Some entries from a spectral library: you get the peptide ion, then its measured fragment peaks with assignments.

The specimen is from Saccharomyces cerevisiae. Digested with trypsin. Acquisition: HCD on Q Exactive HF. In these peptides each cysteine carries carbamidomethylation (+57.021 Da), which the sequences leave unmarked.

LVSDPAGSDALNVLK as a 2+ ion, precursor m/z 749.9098
- 110.072; 0.111
- 120.081; 0.153
- 129.102; 0.302 "y1-H2O"
- 130.086; 0.089 "y1-NH3"
- 136.076; 0.238
- 141.102; 0.098 "int PA-CO"
- 143.118; 0.093
- 147.076; 0.055
- 147.113; 0.156 "y1"
- 159.091; 0.139
- 169.097; 0.141 "int PA"
- 173.129; 0.065
- 175.119; 0.058
- 183.149; 0.099
- 185.092; 0.082
- 185.165; 1.000 "a2"
- 187.107; 0.054 "int VS"
- 187.144; 0.069
- 201.124; 0.086
- 211.145; 0.067
- 213.160; 0.546 "b2"
- 215.139; 0.100
- 226.118; 0.066 "int PAG"
- 229.118; 0.052
- 229.154; 0.087
- 233.131; 0.060
- 244.130; 0.100
- 260.196; 0.082 "y2"
- 261.127; 0.203
- 272.125; 0.155
- 282.181; 0.061 "b3-H2O"
- 284.124; 0.065 "int DPA"
- 300.193; 0.063 "b3"
- 302.098; 0.071
- 339.166; 0.099
- 366.170; 0.062
- 385.208; 0.234
- 387.186; 0.071 "int SDAL"
- 388.189; 0.103
- 397.209; 0.062 "b4-H2O"
- 415.219; 0.064 "b4"
- 428.177; 0.091 "int PAGSD"
- 432.248; 0.073
- 473.310; 0.108 "y4"
- 501.248; 0.077
- 514.237; 0.057
- 532.243; 0.249
- 542.804; 0.583 "y11²⁺"
- 612.310; 0.053
- 613.340; 0.053
- 657.431; 0.150 "y6"
- 726.337; 0.074
- 731.368; 0.055
- 772.460; 0.097 "y7"
- 825.413; 0.152
- 859.494; 0.100 "y8"
- 916.510; 0.450 "y9"
- 938.499; 0.070
- 987.549; 0.272 "y10"
- 1027.470; 0.079
- 1067.575; 0.056 "y11-NH3"
- 1084.601; 0.990 "y11"
- 1199.632; 0.099 "y12"
- 1286.659; 0.436 "y13"
ID confidence: near certain

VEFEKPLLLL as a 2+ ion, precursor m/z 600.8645
- 120.081; 0.142 "immonium F"
- 129.103; 0.225
- 132.102; 0.266 "y1"
- 159.092; 0.056
- 173.092; 0.067
- 173.128; 0.068
- 183.113; 0.076
- 183.149; 0.071 "int PL-CO"
- 199.181; 0.113
- 201.087; 0.055
- 201.123; 1.000 "a2"
- 211.144; 0.195 "int PL"
- 227.175; 0.087 "y2-H2O"
- 229.118; 0.765 "b2"
- 240.135; 0.059
- 245.186; 0.311 "y2"
- 249.124; 0.054 "int EF-CO"
- 277.119; 0.093 "int EF"
- 324.228; 0.443 "int PLL"
- 339.241; 0.061 "int KPL"
- 371.229; 0.079
- 376.186; 0.081 "b3"
- 387.202; 0.045 "int FEK-H2O"
- 405.213; 0.046 "int FEK"
- 407.303; 0.089
- 409.317; 0.071
- 411.187; 0.064
- 437.312; 0.226 "int PLLL"
- 446.262; 0.045
- 452.324; 0.292 "int KPLL"
- 464.779; 0.042
- 505.230; 0.084 "b4"
- 545.328; 0.074
- 565.406; 0.158
- 568.408; 0.220 "y5"
- 581.366; 0.136
- 586.357; 0.045
- 609.355; 0.054
- 615.352; 0.105
- 633.329; 0.063 "b5"
- 658.414; 0.084
- 694.454; 0.063
- 696.500; 0.131 "y6"
- 700.439; 0.124
- 710.426; 0.065
- 728.435; 0.480
- 743.486; 0.042
- 746.413; 0.078
- 771.500; 0.049
- 813.517; 0.042
- 825.562; 0.053
- 839.465; 0.103
- 841.518; 0.228
- 843.462; 0.198 "b7"
- 857.474; 0.084
- 871.545; 0.041
- 886.524; 0.068
- 928.550; 0.079 "a8"
- 956.547; 0.511 "b8"
- 970.562; 0.052
- 972.612; 0.224 "y8"
- 999.612; 0.049
- 1069.630; 0.066 "b9"
- 1101.647; 0.044 "y9"
ID confidence: near certain